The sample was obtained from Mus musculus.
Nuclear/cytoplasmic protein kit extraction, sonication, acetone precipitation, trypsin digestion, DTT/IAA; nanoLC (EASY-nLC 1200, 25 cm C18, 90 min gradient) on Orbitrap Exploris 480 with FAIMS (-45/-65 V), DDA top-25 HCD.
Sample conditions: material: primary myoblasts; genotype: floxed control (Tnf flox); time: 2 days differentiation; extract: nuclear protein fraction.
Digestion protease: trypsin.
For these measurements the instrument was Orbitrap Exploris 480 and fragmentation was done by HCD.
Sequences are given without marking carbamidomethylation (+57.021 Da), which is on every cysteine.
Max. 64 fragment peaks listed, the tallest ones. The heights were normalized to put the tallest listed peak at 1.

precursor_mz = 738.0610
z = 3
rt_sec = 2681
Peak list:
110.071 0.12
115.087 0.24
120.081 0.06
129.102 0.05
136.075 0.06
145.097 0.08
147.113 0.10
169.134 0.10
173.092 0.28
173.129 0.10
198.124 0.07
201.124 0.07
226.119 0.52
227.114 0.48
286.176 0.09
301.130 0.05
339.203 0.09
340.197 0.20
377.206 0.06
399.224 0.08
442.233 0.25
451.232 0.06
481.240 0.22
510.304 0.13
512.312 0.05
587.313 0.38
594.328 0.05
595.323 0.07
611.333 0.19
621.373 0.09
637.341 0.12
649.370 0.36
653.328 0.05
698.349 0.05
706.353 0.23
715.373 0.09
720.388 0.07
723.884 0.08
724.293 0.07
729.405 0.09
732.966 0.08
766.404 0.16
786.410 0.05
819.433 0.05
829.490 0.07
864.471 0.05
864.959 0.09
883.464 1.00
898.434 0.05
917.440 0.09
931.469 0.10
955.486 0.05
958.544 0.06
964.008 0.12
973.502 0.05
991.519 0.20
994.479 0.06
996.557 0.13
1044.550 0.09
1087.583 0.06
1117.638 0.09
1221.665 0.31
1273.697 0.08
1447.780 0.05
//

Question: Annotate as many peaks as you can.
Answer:
y1-H2O 129.102
a2 145.097
y1 147.113
b2 173.092
internal PQ-CO 198.124
internal PQ 226.119
b3 286.176
internal PQL 339.203
y8^2 442.233
internal PQPQ 451.232
internal PTGPQ 481.240
y5 587.313
y11^2 611.333
y6-NH3 698.349
y6 715.373
y13^2 723.884
b8 766.404
y7 786.410
y16^2 864.959
y8 883.464
y18-NH3^2 955.486
y18^2 964.008
b10-H2O 973.502
b10 991.519
y9 996.557
y11 1221.665

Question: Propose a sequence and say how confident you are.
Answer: TALPTGPQPQPQLPAQPQSQK (confident, 99%)